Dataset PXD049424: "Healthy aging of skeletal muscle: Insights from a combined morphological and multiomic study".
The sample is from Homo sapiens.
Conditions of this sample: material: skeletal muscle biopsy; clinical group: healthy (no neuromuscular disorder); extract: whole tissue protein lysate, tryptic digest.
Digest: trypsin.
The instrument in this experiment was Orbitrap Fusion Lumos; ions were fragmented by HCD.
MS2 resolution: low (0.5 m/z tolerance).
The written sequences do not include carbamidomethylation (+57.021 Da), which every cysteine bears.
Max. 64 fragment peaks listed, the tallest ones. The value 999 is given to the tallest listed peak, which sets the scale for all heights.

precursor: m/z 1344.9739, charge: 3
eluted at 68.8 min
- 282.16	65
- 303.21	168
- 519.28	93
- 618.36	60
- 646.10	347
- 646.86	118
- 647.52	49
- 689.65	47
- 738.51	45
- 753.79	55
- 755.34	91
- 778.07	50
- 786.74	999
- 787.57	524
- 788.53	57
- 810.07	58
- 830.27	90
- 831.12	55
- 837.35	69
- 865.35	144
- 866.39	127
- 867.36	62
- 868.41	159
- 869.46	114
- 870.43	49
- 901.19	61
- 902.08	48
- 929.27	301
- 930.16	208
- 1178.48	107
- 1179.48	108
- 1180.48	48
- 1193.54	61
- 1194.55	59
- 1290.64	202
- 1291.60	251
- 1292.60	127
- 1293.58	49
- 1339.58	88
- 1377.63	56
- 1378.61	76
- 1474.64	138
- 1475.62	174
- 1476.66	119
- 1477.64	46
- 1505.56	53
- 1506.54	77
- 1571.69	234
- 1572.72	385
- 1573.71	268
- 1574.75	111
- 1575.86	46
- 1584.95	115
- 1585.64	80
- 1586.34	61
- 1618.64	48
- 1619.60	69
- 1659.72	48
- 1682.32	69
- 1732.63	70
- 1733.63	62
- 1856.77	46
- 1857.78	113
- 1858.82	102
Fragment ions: no assignments
Leading candidate: not identified
Observed mass: 4031.900 Da